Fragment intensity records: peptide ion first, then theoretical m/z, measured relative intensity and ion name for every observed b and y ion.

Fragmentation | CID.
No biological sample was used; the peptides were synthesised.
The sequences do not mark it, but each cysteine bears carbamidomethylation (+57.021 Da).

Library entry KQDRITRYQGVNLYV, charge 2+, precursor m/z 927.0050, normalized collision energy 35
281.150 / 1 y2, 372.188 / 2 b3, 394.234 / 1 y3, 449.764 / 2 b7(2+), 508.277 / 2 y4, 528.289 / 8 b4, 531.296 / 3 b8(2+), 556.298 / 2 y9(2+), 595.325 / 7 b9(2+), 607.345 / 1 y5
623.836 / 4 b10(2+), 641.373 / 5 b5, 663.364 / 2 y11(2+), 664.366 / 1 y6, 673.370 / 6 b11(2+), 730.392 / 16 b12(2+), 741.415 / 100 y12(2+), 742.421 / 44 b6, 786.934 / 17 b13(2+), 792.425 / 6 y7
798.928 / 13 y13(2+), 868.466 / 83 b14(2+), 898.522 / 19 b7, 955.488 / 4 y8, 1061.585 / 3 b8, 1111.589 / 6 y9, 1189.644 / 2 b9, 1212.637 / 8 y10, 1246.665 / 1 b10, 1325.721 / 13 y11
1345.734 / 1 b11, 1459.776 / 1 b12, 1481.822 / 2 y12, 1572.860 / 1 b13, 1596.849 / 1 y13, 1724.908 / 1 y14, 1735.924 / 1 b14

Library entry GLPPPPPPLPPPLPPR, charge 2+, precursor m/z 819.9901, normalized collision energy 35
268.166 / 1 b3, 272.172 / 1 y2, 365.218 / 1 b4, 369.224 / 1 y3, 462.271 / 1 b5, 482.309 / 1 y4, 492.305 / 1 y9(2+), 540.832 / 1 y10(2+), 559.324 / 1 b6, 579.361 / 1 y5
589.358 / 1 y11(2+), 637.885 / 11 y12(2+), 656.377 / 1 b7, 676.414 / 1 y6, 686.411 / 2 y13(2+), 734.937 / 100 y14(2+), 753.429 / 1 b8, 773.467 / 1 y7, 791.479 / 7 y15(2+), 866.513 / 1 b9
886.551 / 1 y8, 963.566 / 1 b10, 983.604 / 1 y9, 1060.619 / 1 b11, 1080.656 / 1 y10, 1157.672 / 1 b12, 1177.709 / 1 y11, 1270.756 / 1 b13, 1274.762 / 1 y12, 1367.809 / 1 b14
1371.815 / 1 y13, 1464.861 / 1 b15, 1468.867 / 1 y14

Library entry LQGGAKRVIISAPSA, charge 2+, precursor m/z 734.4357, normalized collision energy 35
242.150 / 4 b2, 274.140 / 56 y3, 299.171 / 14 b3, 345.177 / 12 y4, 356.193 / 2 b4, 356.217 / 2 b7(2+), 427.230 / 5 b5, 432.209 / 22 y5, 457.277 / 5 y9(2+), 462.293 / 18 b9(2+)
518.835 / 18 b10(2+), 521.324 / 74 y10(2+), 545.293 / 25 y6, 555.325 / 6 b6, 556.843 / 6 y11(2+), 562.351 / 19 b11(2+), 585.354 / 39 y12(2+), 597.870 / 46 b12(2+), 646.396 / 41 b13(2+), 658.377 / 22 y7
711.426 / 40 b7, 757.445 / 5 y8, 810.494 / 14 b8, 913.547 / 10 y9, 923.578 / 30 b9, 1036.663 / 58 b10, 1041.641 / 1 y10, 1112.679 / 1 y11, 1123.695 / 19 b11, 1169.700 / 64 y12
1194.732 / 100 b12, 1226.722 / 5 y13, 1354.780 / 1 y14

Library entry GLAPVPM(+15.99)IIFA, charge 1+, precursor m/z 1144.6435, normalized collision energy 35
438.271 / 1 b5, 463.292 / 1 y4, 535.324 / 2 b6, 610.327 / 1 y5, 682.359 / 4 b7, 707.380 / 100 y6, 795.443 / 21 b8, 806.448 / 1 y7, 903.501 / 70 y8, 908.527 / 51 b9
974.538 / 18 y9, 1055.596 / 38 b10

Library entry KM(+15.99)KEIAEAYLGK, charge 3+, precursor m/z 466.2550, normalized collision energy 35
147.113 / 12 y1, 159.113 / 4 y3(2+), 204.134 / 20 y2, 267.141 / 3 b4(2+), 276.138 / 9 b2, 276.163 / 9 y5(2+), 317.218 / 18 y3, 323.683 / 27 b5(2+), 359.202 / 29 b6(2+), 376.203 / 6 y7(2+)
404.233 / 21 b3, 423.723 / 27 b7(2+), 432.745 / 15 y8(2+), 480.282 / 39 y4, 497.266 / 4 y9(2+), 533.275 / 8 b4, 540.773 / 21 b9(2+), 551.319 / 100 y5, 561.314 / 30 y10(2+), 597.315 / 17 b10(2+)
625.826 / 20 b11(2+), 634.831 / 89 y11(2+), 646.359 / 9 b5, 680.361 / 81 y6, 717.396 / 8 b6, 751.398 / 40 y7, 846.439 / 3 b7, 864.483 / 5 y8, 917.476 / 1 b8, 993.525 / 4 y9
1080.539 / 1 b9

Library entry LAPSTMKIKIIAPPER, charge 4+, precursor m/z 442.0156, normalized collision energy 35
175.119 / 1 y1, 185.128 / 4 b2, 201.111 / 1 y3(2+), 249.637 / 1 y4(2+), 282.181 / 1 b3, 285.156 / 1 y5(2+), 304.162 / 1 y2, 308.527 / 1 y8(3+), 324.197 / 1 b9(3+), 341.698 / 1 y6(2+)
346.222 / 1 y9(3+), 361.891 / 1 b10(3+), 388.920 / 1 y10(3+), 398.240 / 1 y7(2+), 399.586 / 1 b11(3+), 401.214 / 1 y3, 421.744 / 1 b8(2+), 423.265 / 1 b12(3+), 432.600 / 4 y11(3+), 455.616 / 1 b13(3+)
466.283 / 1 y12(3+), 470.261 / 1 b5, 485.791 / 1 b9(2+), 487.967 / 1 b14(3+), 495.294 / 1 y13(3+), 498.267 / 2 y4, 518.829 / 1 y9(2+), 527.645 / 100 y14(3+), 530.981 / 1 b15(3+), 542.333 / 3 b10(2+)
551.324 / 6 y15(3+), 569.304 / 1 y5, 582.877 / 1 y10(2+), 598.875 / 1 b11(2+), 634.394 / 1 b12(2+), 648.397 / 1 y11(2+), 682.388 / 1 y6, 698.921 / 1 y12(2+), 729.396 / 1 b7, 742.437 / 1 y13(2+)
795.472 / 1 y7, 923.567 / 1 y8, 970.575 / 1 b9, 1083.659 / 1 b10

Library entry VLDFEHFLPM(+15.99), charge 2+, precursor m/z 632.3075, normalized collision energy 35
213.160 / 1 b2, 263.106 / 67 y2, 328.187 / 1 b3, 376.190 / 1 y3, 395.184 / 1 y6(2+), 444.716 / 1 b7(2+), 468.718 / 1 y7(2+), 475.255 / 1 b4, 501.258 / 1 b8(2+), 523.258 / 1 y4
526.231 / 1 y8(2+), 549.785 / 3 b9(2+), 582.773 / 1 y9(2+), 604.298 / 3 b5, 660.317 / 1 y5, 741.357 / 1 b6, 789.360 / 1 y6, 888.425 / 2 b7, 936.428 / 1 y7, 1001.509 / 100 b8
1051.455 / 4 y8, 1098.562 / 1 b9, 1164.539 / 1 y9

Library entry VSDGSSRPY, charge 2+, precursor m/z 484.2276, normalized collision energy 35
182.081 / 30 y1, 187.108 / 30 b2, 279.134 / 41 y2, 302.135 / 12 b3, 305.153 / 1 y5(2+), 333.664 / 1 y6(2+), 345.164 / 2 b7(2+), 359.156 / 8 b4, 391.177 / 7 y7(2+), 393.691 / 30 b8(2+)
435.235 / 25 y3, 446.188 / 16 b5, 522.267 / 32 y4, 533.220 / 3 b6, 609.299 / 19 y5, 666.321 / 34 y6, 689.321 / 44 b7, 781.348 / 100 y7, 786.374 / 44 b8, 868.380 / 25 y8

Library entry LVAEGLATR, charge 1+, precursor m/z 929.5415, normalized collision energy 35
276.167 / 1 y2, 284.197 / 1 b3, 347.204 / 2 y3, 413.239 / 1 b4, 460.288 / 2 y4, 470.261 / 5 b5, 517.309 / 100 y5, 583.345 / 5 b6, 646.352 / 4 y6, 654.382 / 4 b7
717.389 / 5 y7, 755.430 / 2 b8, 816.457 / 3 y8

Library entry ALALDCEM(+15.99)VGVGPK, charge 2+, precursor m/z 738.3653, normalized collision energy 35
244.166 / 5 y2, 256.166 / 18 b3, 301.187 / 51 y3, 369.250 / 10 b4, 400.255 / 9 y4, 457.277 / 40 y5, 484.277 / 11 b5, 496.731 / 6 y9(2+), 554.244 / 14 y10(2+), 556.345 / 18 y6
610.786 / 55 y11(2+), 644.307 / 7 b6, 646.305 / 83 y12(2+), 703.381 / 21 y7, 773.350 / 6 b7, 832.423 / 23 y8, 920.385 / 11 b8, 992.454 / 49 y9, 1019.454 / 24 b9, 1076.475 / 8 b10
1107.481 / 100 y10, 1175.543 / 58 b11, 1220.565 / 21 y11, 1232.565 / 8 b12, 1291.602 / 9 y12, 1329.618 / 1 b13

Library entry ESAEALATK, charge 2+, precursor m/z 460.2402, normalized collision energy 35
147.113 / 5 y1, 216.644 / 1 y4(2+), 217.082 / 2 b2, 248.160 / 23 y2, 252.163 / 6 y5(2+), 288.119 / 1 b3, 316.684 / 1 y6(2+), 319.198 / 100 y3, 352.203 / 15 y7(2+), 417.162 / 1 b4
432.282 / 58 y4, 488.199 / 1 b5, 503.319 / 88 y5, 601.283 / 1 b6, 632.361 / 16 y6, 672.320 / 1 b7, 703.398 / 8 y7, 773.368 / 1 b8, 790.430 / 1 y8

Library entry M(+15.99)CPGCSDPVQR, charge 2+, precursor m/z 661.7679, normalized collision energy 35
303.178 / 2 y2, 308.073 / 29 b2, 351.182 / 1 y6(2+), 402.246 / 1 y3, 405.126 / 1 b3, 431.198 / 1 y7(2+), 462.148 / 2 b4, 499.299 / 44 y4, 508.235 / 26 y9(2+), 588.250 / 3 y10(2+)
614.326 / 9 y5, 622.178 / 6 b5, 701.358 / 12 y6, 709.210 / 2 b6, 824.237 / 23 b7, 861.388 / 4 y7, 918.410 / 3 y8, 921.290 / 1 b8, 1015.463 / 100 y9, 1020.358 / 2 b9
1148.417 / 5 b10, 1175.493 / 1 y10

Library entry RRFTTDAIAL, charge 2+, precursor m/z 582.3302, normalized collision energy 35
203.139 / 1 y2, 313.210 / 1 b2, 316.223 / 1 y3, 331.690 / 1 b5(2+), 387.260 / 1 y4, 389.204 / 100 b6(2+), 424.722 / 10 b7(2+), 460.278 / 1 b3, 481.264 / 16 b8(2+), 502.287 / 1 y5
504.280 / 1 y9(2+), 516.783 / 18 b9(2+), 561.326 / 1 b4, 603.335 / 1 y6, 662.373 / 1 b5, 704.383 / 1 y7, 777.400 / 2 b6, 848.437 / 1 b7, 851.451 / 1 y8, 961.521 / 1 b8
1007.552 / 1 y9, 1032.558 / 1 b9